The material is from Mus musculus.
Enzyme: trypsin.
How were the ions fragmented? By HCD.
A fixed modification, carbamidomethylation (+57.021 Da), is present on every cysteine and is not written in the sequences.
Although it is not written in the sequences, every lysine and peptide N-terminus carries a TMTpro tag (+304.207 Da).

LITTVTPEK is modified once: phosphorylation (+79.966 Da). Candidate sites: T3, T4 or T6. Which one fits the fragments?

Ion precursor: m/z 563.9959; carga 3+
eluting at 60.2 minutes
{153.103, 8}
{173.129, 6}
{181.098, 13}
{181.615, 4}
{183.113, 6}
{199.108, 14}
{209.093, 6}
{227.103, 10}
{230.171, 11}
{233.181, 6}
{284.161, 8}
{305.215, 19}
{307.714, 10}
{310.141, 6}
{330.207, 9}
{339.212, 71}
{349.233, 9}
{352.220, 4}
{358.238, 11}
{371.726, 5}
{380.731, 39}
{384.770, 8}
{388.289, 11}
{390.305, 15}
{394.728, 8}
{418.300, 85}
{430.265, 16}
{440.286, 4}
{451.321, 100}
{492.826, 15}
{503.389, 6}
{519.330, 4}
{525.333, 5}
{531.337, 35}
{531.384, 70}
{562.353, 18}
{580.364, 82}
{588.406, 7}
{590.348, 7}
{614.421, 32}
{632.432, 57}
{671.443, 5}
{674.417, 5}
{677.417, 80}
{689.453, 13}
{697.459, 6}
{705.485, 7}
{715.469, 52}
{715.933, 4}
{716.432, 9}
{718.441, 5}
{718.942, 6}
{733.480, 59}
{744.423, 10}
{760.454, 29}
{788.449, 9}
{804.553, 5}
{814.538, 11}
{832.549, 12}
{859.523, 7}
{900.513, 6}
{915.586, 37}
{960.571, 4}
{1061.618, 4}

Assigned site T6: LITTVT[Phospho]PEK. Putting the modification on T6 matches b4+ at 733.480 and b5+ at 832.549; putting it on T4 does not. When tested against b3+ at 632.432, b4+ at 733.480 and b5+ at 832.549, the placement at T6 holds and the placement at T3 does not.

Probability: 0.99
Peak assignments: 199.108 (int PE-CO), 209.093 (int PE-H2O), 227.103 (int PE), 305.215 (intact tag), 330.207 (y3-H2O++), 339.212 (y3++), 380.731 (y4-H3PO4++), 390.305 (a1+), 418.300 (b1+), 430.265 (y5-H3PO4++), 451.321 (y1+), 503.389 (a2+), 531.337 (precursor-H3PO4+++), 531.384 (b2+), 562.353 (y2-H2O+), 580.364 (y2+), 614.421 (b3-H2O+), 632.432 (b3+), 677.417 (y3+), 705.485 (a4+), 715.469 (b4-H2O+), 733.480 (b4+), 760.454 (y4-H3PO4+), 804.553 (a5+), 814.538 (b5-H2O+), 832.549 (b5+), 859.523 (y5-H3PO4+), 915.586 (b6-H3PO4+), 960.571 (y6-H3PO4+), 1061.618 (y7-H3PO4+)